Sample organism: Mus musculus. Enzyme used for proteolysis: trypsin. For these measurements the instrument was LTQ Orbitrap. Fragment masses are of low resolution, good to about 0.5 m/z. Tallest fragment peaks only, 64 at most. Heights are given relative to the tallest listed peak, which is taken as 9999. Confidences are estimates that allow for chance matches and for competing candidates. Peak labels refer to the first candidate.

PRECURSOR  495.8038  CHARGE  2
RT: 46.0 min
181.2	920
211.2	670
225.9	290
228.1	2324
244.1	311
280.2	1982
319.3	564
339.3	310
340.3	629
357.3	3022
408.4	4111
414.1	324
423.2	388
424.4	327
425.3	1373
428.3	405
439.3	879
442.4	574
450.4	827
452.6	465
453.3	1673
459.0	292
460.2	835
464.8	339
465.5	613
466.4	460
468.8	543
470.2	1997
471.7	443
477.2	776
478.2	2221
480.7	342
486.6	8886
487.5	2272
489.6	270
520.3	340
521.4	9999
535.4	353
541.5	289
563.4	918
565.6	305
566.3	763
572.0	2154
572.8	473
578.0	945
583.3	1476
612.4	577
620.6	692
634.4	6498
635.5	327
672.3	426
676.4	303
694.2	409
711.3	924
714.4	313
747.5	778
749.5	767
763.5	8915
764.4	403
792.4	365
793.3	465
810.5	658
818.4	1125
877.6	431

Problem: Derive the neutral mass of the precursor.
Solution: The expression (m/z − 1.00728) × 2 evaluates to 989.593 Da.

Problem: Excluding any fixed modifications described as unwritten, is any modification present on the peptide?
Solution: Yes. Modification entry: a heavy SILAC label on R8.

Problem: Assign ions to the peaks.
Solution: y1 at 181.2, y2 at 280.2, y3 at 408.4, y4 at 521.4, y5 at 634.4, y6 at 763.5, y7 at 877.6, y7(2+) at 439.3, b2 at 228.1, b3 at 357.3, b4 at 470.2, b5 at 583.3, b6 at 711.3, b7 at 810.5, b2-17 at 211.2, b3-18 at 339.3, b3-17 at 340.3, b4-17 at 453.3, b5-17 at 566.3, b7-18 at 792.4, parent-18(2+) at 486.6, y5 13C at 635.5, y6 13C at 764.4

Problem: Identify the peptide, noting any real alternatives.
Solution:
- LNEILQVR[Label:13C(6)] - confident, 99%

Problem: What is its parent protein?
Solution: Eukaryotic translation initiation factor 3 subunit C (Eif3c, Q8R1B4), residues 331 to 338.

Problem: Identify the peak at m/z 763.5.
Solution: m/z 763.5: y6, the last 6 residues (EILQVR), charge 1+.